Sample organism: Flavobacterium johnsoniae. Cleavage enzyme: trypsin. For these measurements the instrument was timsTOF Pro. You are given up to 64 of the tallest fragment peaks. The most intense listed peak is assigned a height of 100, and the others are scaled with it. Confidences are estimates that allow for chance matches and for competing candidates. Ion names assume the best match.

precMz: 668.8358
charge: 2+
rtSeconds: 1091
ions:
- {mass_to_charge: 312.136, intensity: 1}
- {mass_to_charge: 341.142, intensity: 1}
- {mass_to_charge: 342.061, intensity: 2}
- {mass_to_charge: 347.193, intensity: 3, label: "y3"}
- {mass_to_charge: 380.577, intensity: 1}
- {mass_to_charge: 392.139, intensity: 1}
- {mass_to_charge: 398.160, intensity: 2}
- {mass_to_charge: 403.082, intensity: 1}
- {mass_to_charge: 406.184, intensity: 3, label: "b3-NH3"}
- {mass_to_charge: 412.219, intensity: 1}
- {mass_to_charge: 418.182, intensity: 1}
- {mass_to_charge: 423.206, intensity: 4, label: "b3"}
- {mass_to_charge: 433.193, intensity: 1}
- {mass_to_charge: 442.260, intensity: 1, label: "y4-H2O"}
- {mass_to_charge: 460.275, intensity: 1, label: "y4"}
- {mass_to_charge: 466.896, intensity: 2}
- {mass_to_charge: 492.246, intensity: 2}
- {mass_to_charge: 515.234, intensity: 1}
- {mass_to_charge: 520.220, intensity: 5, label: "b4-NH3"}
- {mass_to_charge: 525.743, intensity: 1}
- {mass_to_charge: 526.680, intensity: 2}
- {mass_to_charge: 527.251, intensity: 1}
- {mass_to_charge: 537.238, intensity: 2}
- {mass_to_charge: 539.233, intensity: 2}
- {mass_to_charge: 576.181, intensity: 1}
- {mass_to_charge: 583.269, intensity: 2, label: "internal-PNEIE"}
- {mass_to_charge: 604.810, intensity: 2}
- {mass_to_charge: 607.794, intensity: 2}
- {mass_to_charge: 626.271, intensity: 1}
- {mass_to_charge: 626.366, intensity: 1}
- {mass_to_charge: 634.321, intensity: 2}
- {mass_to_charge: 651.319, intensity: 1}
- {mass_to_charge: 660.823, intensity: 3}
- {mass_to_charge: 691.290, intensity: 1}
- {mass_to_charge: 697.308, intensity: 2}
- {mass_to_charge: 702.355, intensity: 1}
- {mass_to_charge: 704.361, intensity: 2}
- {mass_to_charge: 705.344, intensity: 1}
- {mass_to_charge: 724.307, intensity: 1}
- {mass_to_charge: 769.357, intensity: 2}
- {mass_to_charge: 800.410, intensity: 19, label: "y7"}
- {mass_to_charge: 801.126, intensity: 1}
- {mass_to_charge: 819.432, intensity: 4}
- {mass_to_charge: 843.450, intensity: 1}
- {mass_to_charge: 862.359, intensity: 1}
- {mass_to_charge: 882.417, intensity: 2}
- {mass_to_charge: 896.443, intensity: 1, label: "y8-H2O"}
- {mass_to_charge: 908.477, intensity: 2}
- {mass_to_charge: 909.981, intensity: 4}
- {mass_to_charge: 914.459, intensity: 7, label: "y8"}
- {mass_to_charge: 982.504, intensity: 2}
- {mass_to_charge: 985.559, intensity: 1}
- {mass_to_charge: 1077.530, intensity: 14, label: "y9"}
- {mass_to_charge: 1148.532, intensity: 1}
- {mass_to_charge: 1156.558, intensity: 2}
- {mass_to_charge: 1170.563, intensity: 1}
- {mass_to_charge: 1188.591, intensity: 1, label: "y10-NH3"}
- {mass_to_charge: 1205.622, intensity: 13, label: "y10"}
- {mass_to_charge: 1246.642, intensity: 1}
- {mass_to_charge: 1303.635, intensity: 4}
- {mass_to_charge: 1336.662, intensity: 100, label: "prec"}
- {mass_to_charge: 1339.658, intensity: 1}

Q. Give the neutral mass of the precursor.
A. It comes to 1335.657 Da, via (m/z − 1.00728) × 2.

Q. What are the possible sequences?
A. MKYNPNEIEAK - near certain, 99%

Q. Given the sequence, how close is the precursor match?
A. Referenced to the computed m/z of 668.8319, the error is +5.8 ppm.

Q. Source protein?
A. Leucine--tRNA ligase (leuS, A5FMG2), residues 1 to 11.